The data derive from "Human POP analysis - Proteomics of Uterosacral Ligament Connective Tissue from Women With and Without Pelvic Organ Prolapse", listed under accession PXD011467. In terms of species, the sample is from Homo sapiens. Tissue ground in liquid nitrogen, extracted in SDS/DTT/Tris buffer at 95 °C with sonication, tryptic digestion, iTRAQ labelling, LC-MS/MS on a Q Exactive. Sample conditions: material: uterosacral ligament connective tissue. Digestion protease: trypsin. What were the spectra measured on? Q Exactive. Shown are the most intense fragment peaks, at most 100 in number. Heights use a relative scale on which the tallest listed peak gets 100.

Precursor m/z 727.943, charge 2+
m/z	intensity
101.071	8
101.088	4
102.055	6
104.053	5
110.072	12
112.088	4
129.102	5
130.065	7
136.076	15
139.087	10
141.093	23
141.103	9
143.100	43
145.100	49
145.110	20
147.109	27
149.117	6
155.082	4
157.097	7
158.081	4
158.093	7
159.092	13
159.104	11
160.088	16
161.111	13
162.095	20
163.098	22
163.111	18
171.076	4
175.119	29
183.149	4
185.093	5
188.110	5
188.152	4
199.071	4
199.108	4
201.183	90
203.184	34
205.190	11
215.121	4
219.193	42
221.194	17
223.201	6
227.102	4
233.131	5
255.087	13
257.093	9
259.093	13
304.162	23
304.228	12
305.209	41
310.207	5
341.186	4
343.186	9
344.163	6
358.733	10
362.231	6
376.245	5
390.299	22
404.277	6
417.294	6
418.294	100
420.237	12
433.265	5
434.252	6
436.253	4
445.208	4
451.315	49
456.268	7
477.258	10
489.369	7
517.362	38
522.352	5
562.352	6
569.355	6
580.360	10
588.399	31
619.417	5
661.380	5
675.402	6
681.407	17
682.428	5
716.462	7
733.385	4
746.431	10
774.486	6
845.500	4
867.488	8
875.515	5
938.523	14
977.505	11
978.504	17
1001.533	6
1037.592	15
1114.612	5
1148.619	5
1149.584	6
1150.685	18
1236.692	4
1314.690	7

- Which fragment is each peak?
    102.055 immonium E
  159.092 immonium W
  390.299 a1
  418.294 b1
  434.252 y4^2
  451.315 y1
  489.369 a2
  517.362 b2
  562.352 y2-H2O
  580.360 y2
  588.399 b3
  681.407 y3
  774.486 b4
  867.488 y4
  875.515 b5
  938.523 y5
  1037.592 y6

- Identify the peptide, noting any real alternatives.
  1) (itraq8)-IVAWTEK(itraq8): confident

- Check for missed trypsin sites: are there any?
  Zero.

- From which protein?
  Mast cell carboxypeptidase A (CPA3, P15088), residues 125 to 131.

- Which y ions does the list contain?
  y1, y2, y3, y4, y5 and y6.